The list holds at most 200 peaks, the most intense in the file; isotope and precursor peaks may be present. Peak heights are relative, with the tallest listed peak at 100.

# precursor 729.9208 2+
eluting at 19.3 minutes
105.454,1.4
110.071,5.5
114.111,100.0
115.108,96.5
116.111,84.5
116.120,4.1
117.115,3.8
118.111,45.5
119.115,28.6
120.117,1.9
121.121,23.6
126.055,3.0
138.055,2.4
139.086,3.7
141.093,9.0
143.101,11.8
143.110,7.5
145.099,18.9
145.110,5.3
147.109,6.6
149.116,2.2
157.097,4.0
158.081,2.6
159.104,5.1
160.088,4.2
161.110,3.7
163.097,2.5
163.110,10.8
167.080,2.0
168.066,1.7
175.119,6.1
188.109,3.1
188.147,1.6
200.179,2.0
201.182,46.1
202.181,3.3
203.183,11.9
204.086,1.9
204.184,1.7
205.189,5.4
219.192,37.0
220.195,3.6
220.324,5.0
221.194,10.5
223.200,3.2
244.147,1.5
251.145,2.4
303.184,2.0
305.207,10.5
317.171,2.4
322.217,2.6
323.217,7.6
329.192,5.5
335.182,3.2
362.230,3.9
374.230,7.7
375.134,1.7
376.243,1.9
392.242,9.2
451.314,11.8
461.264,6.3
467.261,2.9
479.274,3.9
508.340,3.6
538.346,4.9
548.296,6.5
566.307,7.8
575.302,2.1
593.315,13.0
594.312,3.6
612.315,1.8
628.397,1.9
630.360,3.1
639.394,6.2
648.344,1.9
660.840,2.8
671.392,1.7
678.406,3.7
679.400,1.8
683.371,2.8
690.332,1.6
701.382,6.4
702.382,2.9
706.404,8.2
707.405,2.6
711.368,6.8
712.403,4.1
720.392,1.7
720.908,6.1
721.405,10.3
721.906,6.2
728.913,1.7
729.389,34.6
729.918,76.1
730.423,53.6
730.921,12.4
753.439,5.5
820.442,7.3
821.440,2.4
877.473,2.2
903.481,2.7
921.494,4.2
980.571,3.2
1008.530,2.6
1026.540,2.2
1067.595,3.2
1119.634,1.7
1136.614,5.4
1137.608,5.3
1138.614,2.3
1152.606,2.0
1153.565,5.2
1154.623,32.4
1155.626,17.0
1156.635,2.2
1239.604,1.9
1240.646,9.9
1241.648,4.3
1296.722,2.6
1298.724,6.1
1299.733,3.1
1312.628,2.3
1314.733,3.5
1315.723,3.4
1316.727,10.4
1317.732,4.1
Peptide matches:
* (itraq8)-SSNLNTSK(itraq8) | almost certain
Modifications: an iTRAQ 8-plex tag on the N-terminus and an iTRAQ 8-plex tag on K8
Calculated monoisotopic mass: 1457.8299 Da
Share of listed intensity explained: 55%
Organism: Penaeus vannamei
Observed mass: 1457.827 Da
Order not fixed by the main ion series: none
Annotation:
| m/z | ion |
|---|---|
| 114.111 | reporter |
| 115.108 | reporter |
| 116.111 | reporter |
| 116.120 | reporter |
| 117.115 | reporter |
| 118.111 | reporter |
| 119.115 | reporter |
| 120.117 | reporter |
| 121.121 | reporter |
| 392.242 | b1 |
| 451.314 | y1 |
| 461.264 | b2-H2O |
| 479.274 | b2 |
| 538.346 | y2 |
| 575.302 | b3-H2O |
| 593.315 | b3 |
| 639.394 | y3 |
| 678.406 | a4 |
| 706.404 | b4 |
| 707.405 | b4 isotope |
| 720.908 | precursor-H2O++ |
| 721.405 | precursor-NH3++ |
| 721.906 | precursor-NH3++ isotope |
| 729.918 | precursor++ |
| 730.423 | precursor++ isotope |
| 730.921 | precursor++ 2nd isotope |
| 753.439 | y4 |
| 820.442 | b5 |
| 821.440 | b5 isotope |
| 903.481 | b6-H2O |
| 921.494 | b6 |
| 980.571 | y6 |
| 1008.530 | b7 |
| 1067.595 | y7 |

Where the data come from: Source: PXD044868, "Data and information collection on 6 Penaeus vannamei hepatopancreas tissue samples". The sample under study is from Penaeus vannamei. Experimental condition: material: hepatopancreas; treatment: white spot syndrome virus infection; time: 12 h post infection. Protease for the digest: trypsin. Analysis was carried out on Q Exactive HF.